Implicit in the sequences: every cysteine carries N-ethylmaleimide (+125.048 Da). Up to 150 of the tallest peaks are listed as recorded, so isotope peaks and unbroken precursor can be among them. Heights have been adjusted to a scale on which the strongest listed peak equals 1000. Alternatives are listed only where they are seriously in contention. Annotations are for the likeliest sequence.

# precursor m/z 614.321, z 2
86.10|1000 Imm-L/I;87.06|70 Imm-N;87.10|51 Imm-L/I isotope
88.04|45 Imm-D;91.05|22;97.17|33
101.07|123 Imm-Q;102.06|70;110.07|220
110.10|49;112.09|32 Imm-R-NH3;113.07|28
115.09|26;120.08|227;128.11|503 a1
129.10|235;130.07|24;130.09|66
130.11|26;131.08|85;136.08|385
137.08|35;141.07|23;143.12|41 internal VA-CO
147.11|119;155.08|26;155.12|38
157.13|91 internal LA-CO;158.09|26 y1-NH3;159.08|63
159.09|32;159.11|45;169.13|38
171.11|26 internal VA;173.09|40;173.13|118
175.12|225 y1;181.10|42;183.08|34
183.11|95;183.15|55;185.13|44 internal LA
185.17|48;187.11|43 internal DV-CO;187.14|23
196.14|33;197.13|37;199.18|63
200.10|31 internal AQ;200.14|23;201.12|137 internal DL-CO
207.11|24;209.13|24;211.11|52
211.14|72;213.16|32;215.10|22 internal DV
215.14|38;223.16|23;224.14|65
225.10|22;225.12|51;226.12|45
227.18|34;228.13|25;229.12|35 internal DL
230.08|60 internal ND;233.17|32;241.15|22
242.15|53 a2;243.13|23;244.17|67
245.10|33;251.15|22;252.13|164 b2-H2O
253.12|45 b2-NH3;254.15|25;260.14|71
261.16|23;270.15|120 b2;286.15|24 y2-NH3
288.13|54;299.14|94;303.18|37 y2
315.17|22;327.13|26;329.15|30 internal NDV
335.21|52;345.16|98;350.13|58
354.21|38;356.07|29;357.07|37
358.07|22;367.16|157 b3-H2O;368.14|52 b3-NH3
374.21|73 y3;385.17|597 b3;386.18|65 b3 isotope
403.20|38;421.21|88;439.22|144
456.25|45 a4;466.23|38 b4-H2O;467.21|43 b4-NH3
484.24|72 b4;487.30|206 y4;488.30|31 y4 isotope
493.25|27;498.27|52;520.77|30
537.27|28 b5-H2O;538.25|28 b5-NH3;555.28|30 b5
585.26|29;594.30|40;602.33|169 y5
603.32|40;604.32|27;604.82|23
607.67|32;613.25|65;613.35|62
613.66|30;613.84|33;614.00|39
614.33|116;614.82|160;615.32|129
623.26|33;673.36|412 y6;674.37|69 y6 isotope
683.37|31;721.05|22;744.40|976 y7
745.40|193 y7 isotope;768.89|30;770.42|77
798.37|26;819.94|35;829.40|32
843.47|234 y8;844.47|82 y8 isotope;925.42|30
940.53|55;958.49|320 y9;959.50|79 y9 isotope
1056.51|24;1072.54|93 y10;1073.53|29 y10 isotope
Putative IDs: {"[+42.0106]-LNDVAADLAQR": 0.50, "none of these": 0.50}

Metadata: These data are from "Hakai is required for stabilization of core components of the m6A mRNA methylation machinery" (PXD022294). Organism of origin: Drosophila melanogaster. Sample conditions: strain: S2R+; material: cells; genotype: control knockdown (lacZ dsRNA). The protease used was trypsin. Fragmentation: HCD; instrument: Q Exactive Plus.